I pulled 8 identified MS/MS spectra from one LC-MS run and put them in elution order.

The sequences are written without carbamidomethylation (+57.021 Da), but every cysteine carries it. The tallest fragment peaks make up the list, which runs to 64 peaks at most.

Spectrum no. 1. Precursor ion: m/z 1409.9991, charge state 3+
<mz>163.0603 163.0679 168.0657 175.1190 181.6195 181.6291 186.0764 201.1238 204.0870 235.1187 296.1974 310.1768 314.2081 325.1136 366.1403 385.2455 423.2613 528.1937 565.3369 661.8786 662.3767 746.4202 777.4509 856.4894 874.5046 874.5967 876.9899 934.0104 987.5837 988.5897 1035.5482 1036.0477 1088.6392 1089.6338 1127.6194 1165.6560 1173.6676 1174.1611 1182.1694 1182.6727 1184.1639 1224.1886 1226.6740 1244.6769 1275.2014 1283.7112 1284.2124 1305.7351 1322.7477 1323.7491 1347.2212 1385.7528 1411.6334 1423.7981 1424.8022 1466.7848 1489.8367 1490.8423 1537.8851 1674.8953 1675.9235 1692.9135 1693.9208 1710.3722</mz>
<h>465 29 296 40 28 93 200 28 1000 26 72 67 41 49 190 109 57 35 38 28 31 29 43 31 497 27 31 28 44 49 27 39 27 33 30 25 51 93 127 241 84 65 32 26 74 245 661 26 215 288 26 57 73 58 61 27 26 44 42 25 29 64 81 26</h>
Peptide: VTIAIN[+1864.6342]NTLTPHTLPPGSIIYK - 0.90
Matched intensity: 73%
Backbone bonds with an ion: 11 of 21
Neutral mass: 4226.975 Da
Stretches of unproven order: V1-T2, I5-L9, P11-H12, P16-I19, Y21-K22
Fragment matches: 168.0657 -> oxonium HexNAc-2H2O, 186.0764 -> oxonium HexNAc-H2O, 201.1238 -> b2, 204.0870 -> oxonium HexNAc, 235.1187 -> internal PH, 296.1974 -> b3-H2O, 310.1768 -> y2, 314.2081 -> b3, 366.1403 -> oxonium HexHexNAc, 385.2455 -> b4, 423.2613 -> y3, 528.1937 -> oxonium Hex2HexNAc, 565.3369 -> internal PPGSII, 661.8786 -> y12²⁺, 662.3767 -> y12²⁺ 13C, 777.4509 -> y7, 856.4894 -> y8-H2O, 874.5046 -> y8, 987.5837 -> y9, 988.5897 -> y9 13C, 1088.6392 -> y10, 1089.6338 -> y10 13C, 1182.1694 -> Y0²⁺, 1182.6727 -> Y0²⁺ 13C, 1283.7112 -> Y1²⁺, 1284.2124 -> Y1²⁺ 13C, 1322.7477 -> y12, 1323.7491 -> y12 13C, 1423.7981 -> y13, 1424.8022 -> y13 13C, 1489.8367 -> b14, 1490.8423 -> b14 13C

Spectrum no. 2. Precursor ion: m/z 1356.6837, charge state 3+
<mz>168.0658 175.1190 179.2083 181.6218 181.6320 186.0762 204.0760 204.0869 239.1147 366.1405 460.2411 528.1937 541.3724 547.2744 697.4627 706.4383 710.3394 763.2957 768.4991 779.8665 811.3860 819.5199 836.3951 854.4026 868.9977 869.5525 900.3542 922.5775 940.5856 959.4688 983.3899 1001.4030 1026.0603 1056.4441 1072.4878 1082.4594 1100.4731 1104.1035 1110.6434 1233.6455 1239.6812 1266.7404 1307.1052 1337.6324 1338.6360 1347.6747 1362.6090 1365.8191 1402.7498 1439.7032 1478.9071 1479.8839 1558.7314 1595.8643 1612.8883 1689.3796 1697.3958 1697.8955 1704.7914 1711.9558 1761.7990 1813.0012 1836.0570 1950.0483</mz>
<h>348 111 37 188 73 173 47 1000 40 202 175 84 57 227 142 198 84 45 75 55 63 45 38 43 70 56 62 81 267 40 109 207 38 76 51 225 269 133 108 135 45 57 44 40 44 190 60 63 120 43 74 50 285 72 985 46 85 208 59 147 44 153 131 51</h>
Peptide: KVTVLGVATAPTQVLSNGVPVSNFTYSPESK with an N-glycan of about 876 Da, composition not settled, taking the precursor as the M+1 isotope peak - 0.90
Neutral mass: 4067.029 Da
Fragment matches: 168.0658 -> oxonium HexNAc-2H2O, 186.0762 -> oxonium HexNAc-H2O, 204.0869 -> oxonium HexNAc, 366.1405 -> oxonium HexHexNAc, 460.2411 -> y4, 528.1937 -> oxonium Hex2HexNAc, 541.3724 -> b5, 547.2744 -> y5, 697.4627 -> b7, 710.3394 -> y6, 768.4991 -> b8, 811.3860 -> y7, 868.9977 -> b18²⁺, 869.5525 -> b9, 922.5775 -> b10-H2O, 940.5856 -> b10, 1072.4878 -> y9, 1266.7404 -> b13, 1337.6324 -> y12-H2O, 1338.6360 -> y12-NH3, 1365.8191 -> b14, 1478.9071 -> b15, 1595.8643 -> Y0²⁺, 1697.3958 -> Y1²⁺, 1697.8955 -> Y1²⁺ 13C, 1836.0570 -> b19

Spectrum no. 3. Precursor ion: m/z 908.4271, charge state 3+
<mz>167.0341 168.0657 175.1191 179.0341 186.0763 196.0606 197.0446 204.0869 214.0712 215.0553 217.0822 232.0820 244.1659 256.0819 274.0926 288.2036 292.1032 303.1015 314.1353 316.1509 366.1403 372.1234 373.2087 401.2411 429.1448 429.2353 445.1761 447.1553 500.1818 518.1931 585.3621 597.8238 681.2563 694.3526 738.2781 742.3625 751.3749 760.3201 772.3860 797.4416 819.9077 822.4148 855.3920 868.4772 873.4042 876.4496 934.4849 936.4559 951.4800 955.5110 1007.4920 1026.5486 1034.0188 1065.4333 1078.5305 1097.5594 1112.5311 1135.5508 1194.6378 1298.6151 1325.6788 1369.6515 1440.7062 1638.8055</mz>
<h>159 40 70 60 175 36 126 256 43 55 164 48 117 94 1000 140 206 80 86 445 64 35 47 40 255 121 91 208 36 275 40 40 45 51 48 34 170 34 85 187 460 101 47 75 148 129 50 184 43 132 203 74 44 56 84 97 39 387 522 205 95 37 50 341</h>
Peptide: SEVLPTDMPAASAPDVIEPK + O-linked sugar of composition HexNAc1Hex1NeuAc1 (+656.228 Da) (site open) - 0.90
Neutral mass: 2722.259 Da
Fragment matches: 168.0657 -> oxonium HexNAc-2H2O, 186.0763 -> oxonium HexNAc-H2O, 204.0869 -> oxonium HexNAc, 217.0822 -> b2, 244.1659 -> y2, 274.0926 -> oxonium NeuAc-H2O, 292.1032 -> oxonium NeuAc, 314.1353 -> internal PTD, 316.1509 -> b3, 366.1403 -> oxonium HexHexNAc, 373.2087 -> y3, 401.2411 -> a4, 429.2353 -> b4, 445.1761 -> internal PTDM, 585.3621 -> y5, 597.8238 -> y12²⁺, 742.3625 -> b7, 797.4416 -> y7, 819.9077 -> y16²⁺, 855.3920 -> b8-H2O, 868.4772 -> y8, 873.4042 -> b8, 876.4496 -> y17²⁺, 955.5110 -> y9, 1026.5486 -> y10, 1034.0188 -> Y0²⁺, 1112.5311 -> b11, 1135.5508 -> Y1²⁺, 1194.6378 -> y12, 1325.6788 -> y13, 1440.7062 -> y14, 1638.8055 -> y16

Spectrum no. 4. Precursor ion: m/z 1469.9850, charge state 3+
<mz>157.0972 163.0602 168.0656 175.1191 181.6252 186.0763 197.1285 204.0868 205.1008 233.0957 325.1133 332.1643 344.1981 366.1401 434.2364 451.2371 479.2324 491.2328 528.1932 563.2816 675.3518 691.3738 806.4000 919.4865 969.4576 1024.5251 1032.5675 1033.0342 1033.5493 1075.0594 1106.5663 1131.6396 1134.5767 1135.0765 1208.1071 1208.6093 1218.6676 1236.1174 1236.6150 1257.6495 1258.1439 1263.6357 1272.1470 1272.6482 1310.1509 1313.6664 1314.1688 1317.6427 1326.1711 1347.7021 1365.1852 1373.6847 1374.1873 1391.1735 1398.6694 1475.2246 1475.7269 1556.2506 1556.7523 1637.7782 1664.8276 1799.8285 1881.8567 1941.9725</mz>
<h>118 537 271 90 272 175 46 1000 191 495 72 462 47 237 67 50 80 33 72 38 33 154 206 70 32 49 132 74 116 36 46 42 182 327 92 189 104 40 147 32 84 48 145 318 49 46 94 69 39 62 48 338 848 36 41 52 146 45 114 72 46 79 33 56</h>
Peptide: TMVFPVMYLN[+1864.6342]ESVLIDKETASR - 0.90
Matched intensity: 68%
Backbone bonds with an ion: 15 of 21
Neutral mass: 4406.933 Da
Stretches of unproven order: T1-M2, P5-V6, L9-N10, I15-D16, T19-S21
Fragment matches: 168.0656 -> oxonium HexNAc-2H2O, 175.1191 -> y1, 186.0763 -> oxonium HexNAc-H2O, 197.1285 -> internal PV, 204.0868 -> oxonium HexNAc, 205.1008 -> a2, 233.0957 -> b2, 332.1643 -> b3, 344.1981 -> internal VFP, 366.1401 -> oxonium HexHexNAc, 434.2364 -> y4, 451.2371 -> y8-H2O²⁺, 479.2324 -> b4, 491.2328 -> internal PVMY, 528.1932 -> oxonium Hex2HexNAc, 563.2816 -> y5, 675.3518 -> b6, 691.3738 -> y6, 806.4000 -> b7, 919.4865 -> y8, 969.4576 -> b8, 1024.5251 -> y18-NH3²⁺, 1032.5675 -> y9, 1033.0342 -> y18²⁺, 1106.5663 -> y19²⁺, 1131.6396 -> y10, 1218.6676 -> y11, 1272.1470 -> Y0²⁺, 1272.6482 -> Y0²⁺ 13C, 1347.7021 -> y12, 1373.6847 -> Y1²⁺, 1374.1873 -> Y1²⁺ 13C, 1475.2246 -> Y2²⁺, 1475.7269 -> Y2²⁺ 13C, 1556.2506 -> Y3²⁺, 1556.7523 -> Y3²⁺ 13C

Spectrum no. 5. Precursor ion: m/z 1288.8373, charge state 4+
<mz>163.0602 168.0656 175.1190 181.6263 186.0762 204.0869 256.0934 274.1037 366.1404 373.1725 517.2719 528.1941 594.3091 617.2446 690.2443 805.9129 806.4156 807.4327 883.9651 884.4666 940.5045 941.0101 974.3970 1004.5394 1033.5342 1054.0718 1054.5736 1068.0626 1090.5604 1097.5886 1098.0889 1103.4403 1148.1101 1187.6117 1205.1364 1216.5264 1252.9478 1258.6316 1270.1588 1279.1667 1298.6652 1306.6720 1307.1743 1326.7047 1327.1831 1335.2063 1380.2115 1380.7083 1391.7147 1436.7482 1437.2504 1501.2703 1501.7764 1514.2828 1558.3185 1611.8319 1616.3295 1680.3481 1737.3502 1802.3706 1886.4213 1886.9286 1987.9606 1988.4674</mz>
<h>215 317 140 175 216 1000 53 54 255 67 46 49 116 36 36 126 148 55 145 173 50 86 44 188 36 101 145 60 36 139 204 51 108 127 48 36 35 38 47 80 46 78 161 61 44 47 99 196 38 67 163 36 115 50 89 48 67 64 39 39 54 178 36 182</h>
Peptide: GSEVEDEDLELFN[+1378.4757]TSVQLRPPGTAPGPETAAFIER selected as M+2 - 0.90
Matched intensity: 71%
Backbone bonds with an ion: 20 of 34
Neutral mass: 5151.320 Da (M+2 peak)
Stretches of unproven order: G1-E3, E5-D6, E7-L9, P20-T23, P27-E28, T29-E34
Fragment matches: 168.0656 -> oxonium HexNAc-2H2O, 175.1190 -> y1, 186.0762 -> oxonium HexNAc-H2O, 204.0869 -> oxonium HexNAc, 256.0934 -> b3-H2O, 274.1037 -> b3, 366.1404 -> oxonium HexHexNAc, 373.1725 -> b4, 517.2719 -> y9²⁺, 528.1941 -> oxonium Hex2HexNAc, 594.3091 -> y11²⁺, 617.2446 -> b6, 805.9129 -> y16²⁺, 806.4156 -> y16²⁺ 13C, 807.4327 -> y7, 883.9651 -> y17²⁺, 884.4666 -> y17²⁺ 13C, 940.5045 -> y18²⁺, 941.0101 -> y18²⁺ 13C, 974.3970 -> b9, 1004.5394 -> y19²⁺, 1033.5342 -> y9, 1054.0718 -> y20²⁺, 1054.5736 -> y20²⁺ 13C, 1090.5604 -> y10, 1097.5886 -> y21²⁺, 1098.0889 -> y21²⁺ 13C, 1103.4403 -> b10, 1148.1101 -> y22²⁺, 1187.6117 -> y11, 1205.1364 -> y23²⁺, 1216.5264 -> b11, 1258.6316 -> y12, 1270.1588 -> y24-NH3²⁺, 1326.7047 -> y25-NH3²⁺, 1335.2063 -> y25²⁺, 1886.4213 -> Y0²⁺, 1886.9286 -> Y0²⁺ 13C, 1987.9606 -> Y1²⁺, 1988.4674 -> Y1²⁺ 13C

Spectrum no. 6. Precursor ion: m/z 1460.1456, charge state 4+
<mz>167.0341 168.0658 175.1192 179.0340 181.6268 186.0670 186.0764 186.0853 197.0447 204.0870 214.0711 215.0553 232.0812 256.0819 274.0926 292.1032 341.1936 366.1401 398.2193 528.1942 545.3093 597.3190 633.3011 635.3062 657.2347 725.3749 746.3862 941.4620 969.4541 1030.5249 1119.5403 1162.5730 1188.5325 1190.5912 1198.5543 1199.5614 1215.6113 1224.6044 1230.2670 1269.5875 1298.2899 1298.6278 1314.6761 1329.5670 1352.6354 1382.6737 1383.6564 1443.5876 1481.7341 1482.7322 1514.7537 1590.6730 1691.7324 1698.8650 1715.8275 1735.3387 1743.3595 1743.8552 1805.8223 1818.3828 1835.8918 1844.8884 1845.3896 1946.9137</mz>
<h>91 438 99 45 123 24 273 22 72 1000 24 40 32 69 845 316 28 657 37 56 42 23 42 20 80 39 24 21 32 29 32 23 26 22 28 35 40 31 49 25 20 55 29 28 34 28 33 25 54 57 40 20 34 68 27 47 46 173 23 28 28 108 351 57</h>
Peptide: LFHAQQGSAEEALVNFTQAEVNAGNILYEHGK with an N-glycan of about 2352 Da, composition not settled - 0.90
Neutral mass: 5836.553 Da
Fragment matches: 168.0658 -> oxonium HexNAc-2H2O, 186.0764 -> oxonium HexNAc-H2O, 204.0870 -> oxonium HexNAc, 274.0926 -> oxonium NeuAc-H2O, 292.1032 -> oxonium NeuAc, 341.1936 -> y3, 366.1401 -> oxonium HexHexNAc, 398.2193 -> b3, 528.1942 -> oxonium Hex2HexNAc, 597.3190 -> b5, 633.3011 -> y5, 635.3062 -> b12²⁺, 657.2347 -> oxonium HexHexNAcNeuAc, 725.3749 -> b6, 746.3862 -> y6, 1030.5249 -> y9, 1162.5730 -> Y0³⁺, 1198.5543 -> b11, 1199.5614 -> b11 13C, 1215.6113 -> y11, 1230.2670 -> Y1³⁺, 1269.5875 -> b12, 1314.6761 -> y12, 1382.6737 -> b13, 1481.7341 -> b14, 1482.7322 -> b14 13C, 1514.7537 -> y14, 1743.3595 -> Y0²⁺, 1743.8552 -> y16, 1844.8884 -> Y1²⁺, 1845.3896 -> Y1²⁺ 13C

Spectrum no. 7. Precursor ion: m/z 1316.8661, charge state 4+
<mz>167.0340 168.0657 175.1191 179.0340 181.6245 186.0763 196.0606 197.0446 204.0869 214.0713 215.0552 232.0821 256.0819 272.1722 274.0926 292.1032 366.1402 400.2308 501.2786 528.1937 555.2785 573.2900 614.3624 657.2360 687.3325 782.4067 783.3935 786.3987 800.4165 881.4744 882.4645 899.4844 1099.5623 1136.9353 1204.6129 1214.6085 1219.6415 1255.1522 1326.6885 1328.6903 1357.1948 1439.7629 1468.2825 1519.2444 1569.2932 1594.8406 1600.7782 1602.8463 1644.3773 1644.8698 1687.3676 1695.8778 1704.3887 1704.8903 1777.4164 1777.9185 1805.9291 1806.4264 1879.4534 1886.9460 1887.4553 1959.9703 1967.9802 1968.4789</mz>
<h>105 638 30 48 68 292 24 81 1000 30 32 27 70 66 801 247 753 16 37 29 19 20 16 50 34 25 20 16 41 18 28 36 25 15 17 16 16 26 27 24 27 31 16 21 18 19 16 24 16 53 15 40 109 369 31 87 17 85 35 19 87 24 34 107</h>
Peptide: LTGSDVNLVAENLLSPEDIVLFHN[+2059.7349]ITQPR - 0.90
Matched intensity: 82%
Backbone bonds with an ion: 12 of 28
Neutral mass: 5263.435 Da
Stretches of unproven order: L1-V6, A10-E11, N12-L13, S15-N24
Fragment matches: 168.0657 -> oxonium HexNAc-2H2O, 175.1191 -> y1, 186.0763 -> oxonium HexNAc-H2O, 204.0869 -> oxonium HexNAc, 272.1722 -> y2, 274.0926 -> oxonium NeuAc-H2O, 292.1032 -> oxonium NeuAc, 366.1402 -> oxonium HexHexNAc, 400.2308 -> y3, 501.2786 -> y4, 528.1937 -> oxonium Hex2HexNAc, 555.2785 -> b6-H2O, 573.2900 -> b6, 614.3624 -> y5, 657.2360 -> oxonium HexHexNAcNeuAc, 687.3325 -> b7, 782.4067 -> b8-H2O, 783.3935 -> b8-NH3, 800.4165 -> b8, 881.4744 -> b9-H2O, 882.4645 -> b9-NH3, 899.4844 -> b9, 1099.5623 -> b11, 1326.6885 -> b13, 1439.7629 -> b14, 1602.8463 -> Y0²⁺, 1704.3887 -> Y1²⁺, 1704.8903 -> Y1²⁺ 13C, 1777.4164 -> Y1+Fuc²⁺, 1777.9185 -> Y1+Fuc²⁺ 13C, 1805.9291 -> Y2²⁺, 1886.9460 -> Y3²⁺, 1967.9802 -> Y4²⁺, 1968.4789 -> Y4²⁺ 13C

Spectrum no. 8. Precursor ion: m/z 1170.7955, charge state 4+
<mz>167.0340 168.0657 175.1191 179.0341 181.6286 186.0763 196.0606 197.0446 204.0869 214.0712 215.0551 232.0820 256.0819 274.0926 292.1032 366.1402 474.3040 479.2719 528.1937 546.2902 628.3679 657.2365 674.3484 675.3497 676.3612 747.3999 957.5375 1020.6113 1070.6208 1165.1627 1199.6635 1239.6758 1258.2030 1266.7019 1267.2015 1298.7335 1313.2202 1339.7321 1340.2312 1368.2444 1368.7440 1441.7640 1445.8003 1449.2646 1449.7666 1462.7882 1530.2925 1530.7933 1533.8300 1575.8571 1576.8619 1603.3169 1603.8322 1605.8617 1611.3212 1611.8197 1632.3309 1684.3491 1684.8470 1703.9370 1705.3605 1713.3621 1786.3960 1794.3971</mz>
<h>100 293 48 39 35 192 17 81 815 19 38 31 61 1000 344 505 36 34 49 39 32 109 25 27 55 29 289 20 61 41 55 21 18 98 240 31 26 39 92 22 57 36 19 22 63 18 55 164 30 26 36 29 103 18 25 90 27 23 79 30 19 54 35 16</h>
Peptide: KLN[+2350.8304]ASIVASFVELPLASDVSLR - 0.90
Matched intensity: 80%
Backbone bonds with an ion: 9 of 21
Neutral mass: 4679.153 Da
Stretches of unproven order: K1-S9, P14-L15, S17-D18, V19-L21
Fragment matches: 168.0657 -> oxonium HexNAc-2H2O, 175.1191 -> y1, 186.0763 -> oxonium HexNAc-H2O, 204.0869 -> oxonium HexNAc, 274.0926 -> oxonium NeuAc-H2O, 292.1032 -> oxonium NeuAc, 366.1402 -> oxonium HexHexNAc, 474.3040 -> y4, 479.2719 -> y9²⁺, 528.1937 -> oxonium Hex2HexNAc, 657.2365 -> oxonium HexHexNAcNeuAc, 676.3612 -> y6, 747.3999 -> y7, 957.5375 -> y9, 1070.6208 -> y10, 1165.1627 -> Y0²⁺, 1199.6635 -> y11, 1266.7019 -> Y1²⁺, 1267.2015 -> Y1²⁺ 13C, 1298.7335 -> y12, 1339.7321 -> Y1+Fuc²⁺, 1340.2312 -> Y1+Fuc²⁺ 13C, 1368.2444 -> Y2²⁺, 1368.7440 -> Y2²⁺ 13C, 1445.8003 -> y13, 1449.2646 -> Y3²⁺, 1449.7666 -> Y3²⁺ 13C, 1530.2925 -> Y4²⁺, 1530.7933 -> Y4²⁺ 13C, 1611.3212 -> Y5²⁺, 1611.8197 -> Y5²⁺ 13C

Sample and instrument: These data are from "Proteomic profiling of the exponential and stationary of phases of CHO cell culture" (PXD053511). organism=Cricetulus griseus. A non-antibody-producing CHO-K1GS cell line was grown in shake flasks to compare the proteome of exponential and stationary growth phases. Cells were harvested at 96 h (exponential, n = 4 flasks) and at 168 h (stationary, n = 4 flasks) after seeding. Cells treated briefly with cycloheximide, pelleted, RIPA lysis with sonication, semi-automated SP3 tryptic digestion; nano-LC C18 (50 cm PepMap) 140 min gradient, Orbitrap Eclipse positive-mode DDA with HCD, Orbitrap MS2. Recorded for this sample: strain: CHO-K1GS (non-antibody producing); material: cell pellet; medium: CD FortiCHO with 4 mM L-glutamine; treatment: cycloheximide before harvest; dose: 100 µg/ml for 5 min; time: 96 h (exponential phase). Proteolytic enzyme: trypsin. Spectra from Orbitrap Eclipse, fragmentation method HCD.